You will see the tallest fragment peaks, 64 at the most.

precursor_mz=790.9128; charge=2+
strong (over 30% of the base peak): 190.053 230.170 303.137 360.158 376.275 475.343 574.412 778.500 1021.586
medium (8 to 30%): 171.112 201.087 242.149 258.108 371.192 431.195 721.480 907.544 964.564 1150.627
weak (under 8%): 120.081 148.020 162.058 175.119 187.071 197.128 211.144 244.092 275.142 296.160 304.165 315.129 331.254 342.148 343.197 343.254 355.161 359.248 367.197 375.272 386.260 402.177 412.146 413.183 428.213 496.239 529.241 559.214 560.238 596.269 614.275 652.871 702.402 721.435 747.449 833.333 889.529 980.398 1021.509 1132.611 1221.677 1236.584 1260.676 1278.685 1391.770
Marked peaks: 376.275 [y1+] | 475.343 [y2+] | 574.412 [y3+] | 721.480 [y4+] | 778.500 [y5+] | 907.544 [y6+] | 964.564 [y7+] | 1021.586 [y8+] | 1150.627 [y9+] | 1278.685 [y11+] | 1391.770 [y12+] | 190.053 [b1+] | 303.137 [b2+] | 360.158 [b3+] | 431.195 [b4+] | 560.238 [b5+] | 359.248 [y1-NH3+] | 889.529 [y6-H2O+] | 1132.611 [y9-H2O+] | 1260.676 [y11-H2O+] | 296.160 [b3-CH4SO+] | 342.148 [b3-H2O+] | 367.197 [b4-CH4SO+] | 413.183 [b4-H2O+] | 496.239 [b5-CH4SO+] | 162.058 [a1+] | 275.142 [a2+] | 171.112 [internal LG] | 187.071 [internal EG] | 201.087 [internal AE] | 242.149 [internal LGA] | 244.092 [internal EGG] | 258.108 [internal GAE] | 304.165 [internal GFV] | 315.129 [internal GAEG] | 371.192 [internal LGAE] | 120.081 [Imm-F] | 230.170 [intact tag]
Interpretation: [+42.0106]-M[+15.9949]LGAEGGEGFVVK[+229.1629], probability 0.99
Mods: acetylation on the N-terminus, oxidation on M1 and a TMT 6/10/11-plex tag on K13
Formula: C67[13C]4H114N15[15N]O22S
Calculated mass: 1579.8119 Da
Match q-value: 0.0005
Source protein: Heterogeneous nuclear ribonucleoprotein H (Hnrnph1, O35737)
Taxon: Mus musculus
Observed mass: 1579.811 Da

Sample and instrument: The sample was prepared from Mus musculus. Conditions of this sample: strain: C57BL/6J; genotype: wild type. The proteins underwent trypsin digestion. Acquisition instrument: Orbitrap Fusion Lumos.